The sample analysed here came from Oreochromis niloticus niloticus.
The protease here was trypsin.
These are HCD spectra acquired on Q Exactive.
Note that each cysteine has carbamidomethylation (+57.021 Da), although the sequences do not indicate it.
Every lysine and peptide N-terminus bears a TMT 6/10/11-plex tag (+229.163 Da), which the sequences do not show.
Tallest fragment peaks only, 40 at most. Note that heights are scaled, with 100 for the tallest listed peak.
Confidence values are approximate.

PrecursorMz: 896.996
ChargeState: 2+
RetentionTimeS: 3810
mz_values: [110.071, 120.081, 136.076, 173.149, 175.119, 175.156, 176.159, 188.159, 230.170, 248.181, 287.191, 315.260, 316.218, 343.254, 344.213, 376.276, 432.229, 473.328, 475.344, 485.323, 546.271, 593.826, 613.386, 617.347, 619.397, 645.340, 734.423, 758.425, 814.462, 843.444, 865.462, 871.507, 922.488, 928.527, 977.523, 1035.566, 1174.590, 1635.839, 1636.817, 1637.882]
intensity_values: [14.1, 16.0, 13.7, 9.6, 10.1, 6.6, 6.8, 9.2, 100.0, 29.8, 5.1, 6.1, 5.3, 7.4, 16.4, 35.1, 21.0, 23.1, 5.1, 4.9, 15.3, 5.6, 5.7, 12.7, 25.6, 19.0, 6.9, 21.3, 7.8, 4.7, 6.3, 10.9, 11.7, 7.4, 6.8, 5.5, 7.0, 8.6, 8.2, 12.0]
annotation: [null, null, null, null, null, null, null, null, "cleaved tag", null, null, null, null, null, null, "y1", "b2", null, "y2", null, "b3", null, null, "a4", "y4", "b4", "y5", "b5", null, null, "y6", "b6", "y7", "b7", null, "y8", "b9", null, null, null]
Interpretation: SDNVLLGMDGSVK
Confidence: near certain
Alternative assignments: none
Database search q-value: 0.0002; Precursor neutral mass: 1791.977 Da